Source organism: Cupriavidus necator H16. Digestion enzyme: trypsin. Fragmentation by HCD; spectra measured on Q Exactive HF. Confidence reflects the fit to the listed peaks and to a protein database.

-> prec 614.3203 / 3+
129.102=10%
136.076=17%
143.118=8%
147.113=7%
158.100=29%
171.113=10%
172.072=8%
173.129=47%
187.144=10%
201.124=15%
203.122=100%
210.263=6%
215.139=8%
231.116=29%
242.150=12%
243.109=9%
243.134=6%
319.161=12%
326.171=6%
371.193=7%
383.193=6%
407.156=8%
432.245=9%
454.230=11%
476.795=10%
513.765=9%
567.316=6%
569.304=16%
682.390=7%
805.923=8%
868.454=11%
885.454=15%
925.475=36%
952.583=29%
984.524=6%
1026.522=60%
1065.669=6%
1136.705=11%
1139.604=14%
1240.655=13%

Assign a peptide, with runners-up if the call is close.
* MVAGLETITGGEIHIGDK (99%)

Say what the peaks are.
147.113 → y1
319.161 → y3
432.245 → y4
569.304 → y5
682.390 → y6
868.454 → y8
925.475 → y9
1026.522 → y10
513.765 → y10++
1139.604 → y11
1240.655 → y12
805.923 → y16++
231.116 → b2
129.102 → y1-H2O
203.122 → a2
143.118 → internal VA-CO
171.113 → internal VA
187.144 → internal TI-CO
215.139 → internal TI
242.150 → internal AGL
243.134 → internal LE
371.193 → internal AGLE

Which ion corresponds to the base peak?
m/z 203.122 is assigned as a2, that is, the first 2 residues (MV), charge 1+, minus CO.

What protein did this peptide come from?
sn-glycerol-3-phosphate import ATP-binding protein UgpC (ugpC, Q0K998), residues 49 to 66.

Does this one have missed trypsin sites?
None present.